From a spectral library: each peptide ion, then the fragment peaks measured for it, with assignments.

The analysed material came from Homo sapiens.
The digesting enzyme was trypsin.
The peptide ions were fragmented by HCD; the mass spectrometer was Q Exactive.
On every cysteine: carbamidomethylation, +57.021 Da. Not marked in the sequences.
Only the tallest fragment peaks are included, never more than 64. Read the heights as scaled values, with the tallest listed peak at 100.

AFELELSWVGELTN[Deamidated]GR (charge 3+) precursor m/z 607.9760
129.102 (rel. int. 67)
130.065 (rel. int. 15)
130.086 (rel. int. 17)
133.043 (rel. int. 8)
136.076 (rel. int. 100)
143.118 (rel. int. 9)
147.113 (rel. int. 41)
155.081 (rel. int. 11)
157.097 (rel. int. 11)
157.133 (rel. int. 10)
158.093 (rel. int. 10) (y1-NH3)
159.092 (rel. int. 59) (immonium W)
169.097 (rel. int. 7)
171.113 (rel. int. 8)
173.128 (rel. int. 12)
175.119 (rel. int. 55) (y1)
183.113 (rel. int. 11)
183.149 (rel. int. 15)
185.093 (rel. int. 27)
185.129 (rel. int. 15)
185.165 (rel. int. 31)
187.071 (rel. int. 9)
187.144 (rel. int. 9)
191.117 (rel. int. 33) (a2)
197.129 (rel. int. 13)
199.180 (rel. int. 16)
200.140 (rel. int. 8)
201.124 (rel. int. 35)
204.136 (rel. int. 8)
211.143 (rel. int. 14)
213.087 (rel. int. 13)
215.138 (rel. int. 27)
219.113 (rel. int. 13) (b2)
226.119 (rel. int. 13)
227.175 (rel. int. 15)
228.135 (rel. int. 26)
231.116 (rel. int. 8)
232.140 (rel. int. 57) (y2)
242.151 (rel. int. 9)
243.134 (rel. int. 16)
244.094 (rel. int. 9)
244.166 (rel. int. 7)
254.152 (rel. int. 7)
260.197 (rel. int. 10)
263.103 (rel. int. 8)
272.172 (rel. int. 11)
277.118 (rel. int. 13)
312.156 (rel. int. 13)
347.169 (rel. int. 11) (y3)
348.156 (rel. int. 9) (b3)
432.179 (rel. int. 9)
448.217 (rel. int. 15) (y4)
532.287 (rel. int. 42)
537.266 (rel. int. 7)
561.297 (rel. int. 28) (y5)
569.336 (rel. int. 10)
616.168 (rel. int. 7)
701.333 (rel. int. 8)
747.363 (rel. int. 42) (y7)
764.028 (rel. int. 9)
810.353 (rel. int. 7)
846.440 (rel. int. 10) (y8)
875.463 (rel. int. 12)
1478.817 (rel. int. 7)
Probability: 99%